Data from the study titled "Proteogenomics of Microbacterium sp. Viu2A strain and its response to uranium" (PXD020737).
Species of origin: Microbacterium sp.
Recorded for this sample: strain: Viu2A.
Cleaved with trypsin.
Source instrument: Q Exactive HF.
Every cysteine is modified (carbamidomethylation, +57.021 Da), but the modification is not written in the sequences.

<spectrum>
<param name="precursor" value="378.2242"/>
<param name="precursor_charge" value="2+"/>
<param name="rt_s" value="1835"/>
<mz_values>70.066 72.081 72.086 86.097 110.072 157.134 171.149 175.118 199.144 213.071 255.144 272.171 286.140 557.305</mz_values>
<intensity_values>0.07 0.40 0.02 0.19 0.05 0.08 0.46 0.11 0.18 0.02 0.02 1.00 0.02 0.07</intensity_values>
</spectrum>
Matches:
- VVLGDPR | favoured, 80%
- VVIGDPR | outside chance, 10%
Measured neutral mass: 754.434 Da
Annotated peaks under the best match: y1 (175.118); y2 (272.171); y5 (557.305); b2 (199.144); y2-NH3 (255.144); a2 (171.149); LGD internal (286.140); P immonium (70.066); V immonium (72.081); L/I immonium (86.097)